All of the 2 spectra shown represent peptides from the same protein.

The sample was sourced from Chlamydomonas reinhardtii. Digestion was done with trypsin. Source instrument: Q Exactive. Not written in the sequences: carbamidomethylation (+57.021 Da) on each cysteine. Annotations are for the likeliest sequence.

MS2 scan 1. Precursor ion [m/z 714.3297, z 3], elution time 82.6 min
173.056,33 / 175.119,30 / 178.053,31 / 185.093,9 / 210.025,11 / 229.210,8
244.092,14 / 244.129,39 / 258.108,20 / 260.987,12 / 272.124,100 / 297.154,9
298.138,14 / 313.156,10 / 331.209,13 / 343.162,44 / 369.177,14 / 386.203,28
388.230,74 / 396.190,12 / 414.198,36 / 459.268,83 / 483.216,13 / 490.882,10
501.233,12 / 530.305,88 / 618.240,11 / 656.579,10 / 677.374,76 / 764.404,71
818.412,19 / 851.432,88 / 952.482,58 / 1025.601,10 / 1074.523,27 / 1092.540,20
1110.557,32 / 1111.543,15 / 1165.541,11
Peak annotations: 175.12 y1 | 331.21 y3 | 388.23 y4 | 459.27 y5 | 530.31 y6 | 677.37 y7 | 764.40 y8 | 851.43 y9 | 952.48 y10 | 1110.56 y12 | 173.06 b2 | 272.12 b3 | 343.16 b4 | 414.20 b5 | 501.23 b6 | 1092.54 y12-H2O | 396.19 b5-H2O | 483.22 b6-H2O | 244.13 a3 | 386.20 a5 | 244.09 DGA internal | 258.11 ADA internal
Candidates:
* DGVAASTDGADAGTTSSFAAGGVR (0.99)

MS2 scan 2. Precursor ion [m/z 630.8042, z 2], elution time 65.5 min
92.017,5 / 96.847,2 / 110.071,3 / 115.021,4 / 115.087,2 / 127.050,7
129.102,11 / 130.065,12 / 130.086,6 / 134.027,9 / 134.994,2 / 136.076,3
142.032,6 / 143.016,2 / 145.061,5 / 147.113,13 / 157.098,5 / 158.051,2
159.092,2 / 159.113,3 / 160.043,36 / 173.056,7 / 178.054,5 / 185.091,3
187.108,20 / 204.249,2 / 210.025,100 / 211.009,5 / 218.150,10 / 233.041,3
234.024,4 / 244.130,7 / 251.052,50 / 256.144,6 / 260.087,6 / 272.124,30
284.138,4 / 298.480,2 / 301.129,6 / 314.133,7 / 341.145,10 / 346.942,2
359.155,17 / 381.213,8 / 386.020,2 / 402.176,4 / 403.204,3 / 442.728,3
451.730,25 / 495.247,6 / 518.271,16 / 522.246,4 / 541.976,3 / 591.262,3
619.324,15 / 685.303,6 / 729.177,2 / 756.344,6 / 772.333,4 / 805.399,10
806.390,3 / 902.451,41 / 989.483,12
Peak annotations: 147.11 y1 | 218.15 y2 | 381.21 y3 | 518.27 y4 | 619.32 y5 | 805.40 y6 | 403.20 y6(2+) | 902.45 y7 | 451.73 y7(2+) | 989.48 y8 | 495.25 y8(2+) | 173.06 b2 | 272.12 b3 | 359.16 b4 | 129.10 y1-H2O | 130.09 y1-NH3 | 442.73 y7-H2O(2+) | 341.15 b4-H2O | 145.06 a2 | 244.13 a3 | 157.10 SP-CO internal | 159.11 VS-CO internal | 185.09 SP internal | 187.11 VS internal | 256.14 PW-CO internal | 284.14 PW internal | 301.13 HY internal | 402.18 THY internal | 522.25 PWTH internal | 756.34 PWTHYA internal | 110.07 Imm-H | 136.08 Imm-Y | 159.09 Imm-W
Candidates:
* GDVSPWTHYAK (0.99)

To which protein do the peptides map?
Small ribosomal subunit protein uS9c (CHLRE_02g106750v5, A0A2K3E2Q3).

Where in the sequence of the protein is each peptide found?
DGVAASTDGADAGTTSSFAAGGVR (123-146), GDVSPWTHYAK (224-234).

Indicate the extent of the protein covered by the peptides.
covered=35; length=446 residues; coverage=8%